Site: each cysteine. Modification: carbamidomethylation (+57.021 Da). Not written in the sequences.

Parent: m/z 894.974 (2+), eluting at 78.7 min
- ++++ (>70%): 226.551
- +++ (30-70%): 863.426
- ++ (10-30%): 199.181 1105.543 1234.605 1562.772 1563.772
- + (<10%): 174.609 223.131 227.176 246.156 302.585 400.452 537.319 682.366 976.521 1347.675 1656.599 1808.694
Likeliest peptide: LIGGTLEEIPEVYEAR 0.90
PTMs: none
Bond coverage: 7 of 15
Protein: Peptidase S9 prolyl oligopeptidase catalytic domain-containing protein (FOMPIDRAFT_1038194, S8F3J7)
Residues: 563-578
Measured neutral mass: 1787.933 Da
Matched peaks: a2 = 199.181, b2 = 227.176, y2 = 246.156, y7 = 863.426, y8 = 976.521, y9 = 1105.543, y10 = 1234.605, y11 = 1347.675, y14 = 1562.772, y14 iso1 = 1563.772

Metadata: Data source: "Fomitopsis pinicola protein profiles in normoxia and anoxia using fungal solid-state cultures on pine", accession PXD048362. The analysed material came from Fomitopsis pinicola. Cleaved with trypsin. What were the spectra measured on? Orbitrap Exploris 480.